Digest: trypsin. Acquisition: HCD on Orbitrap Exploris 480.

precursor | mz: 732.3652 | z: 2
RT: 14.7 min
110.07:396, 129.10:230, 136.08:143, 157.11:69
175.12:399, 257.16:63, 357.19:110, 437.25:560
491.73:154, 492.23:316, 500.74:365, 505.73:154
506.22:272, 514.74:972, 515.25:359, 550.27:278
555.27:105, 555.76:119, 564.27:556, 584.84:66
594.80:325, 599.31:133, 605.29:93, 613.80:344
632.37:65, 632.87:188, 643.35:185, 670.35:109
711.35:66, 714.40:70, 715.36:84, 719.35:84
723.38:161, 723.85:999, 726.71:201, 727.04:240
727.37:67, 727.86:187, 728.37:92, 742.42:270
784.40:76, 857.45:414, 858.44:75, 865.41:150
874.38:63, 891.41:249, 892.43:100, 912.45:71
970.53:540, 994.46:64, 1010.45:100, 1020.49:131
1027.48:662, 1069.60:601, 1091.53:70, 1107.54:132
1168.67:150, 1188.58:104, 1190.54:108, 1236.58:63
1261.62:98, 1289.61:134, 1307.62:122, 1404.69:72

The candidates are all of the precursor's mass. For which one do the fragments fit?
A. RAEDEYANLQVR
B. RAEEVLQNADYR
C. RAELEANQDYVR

C, RAELEANQDYVR. Matched ions (b and y): 7 for A, 6 for B and 15 for C.

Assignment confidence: 99%
Peak labels:
- 723.85: prec-NH3^2
- 1027.48: b(9)
- 437.25: y(3)
- 175.12: y(1)
- 506.22: QDYV internal
- 505.73: b(9)-NH3^2
- 865.41: y(7)
- 136.08: immonium Y
- 1289.61: b(11)
- 599.31: b(5)
- 1107.54: y(9)
- 1307.62: y(11)
- 357.19: b(3)
- 670.35: b(6)
- 1190.54: b(10)
- 1010.45: b(9)-NH3
- 1261.62: a(11)
- 784.40: b(7)
- 912.45: b(8)
- 157.11: y(1)-H2O
- 994.46: y(8)
- 1236.58: y(10)
- 257.16: y(2)-NH3
Probably co-isolated: QSGGRGQYGHVVIDVKPNER, 3+, precursor 732.71. Ions: y(5) 643.35, y(6) 742.42, y(7) 857.45, b(9) 891.41, y(8) 970.53, y(9) 1069.60, y(10) 1168.67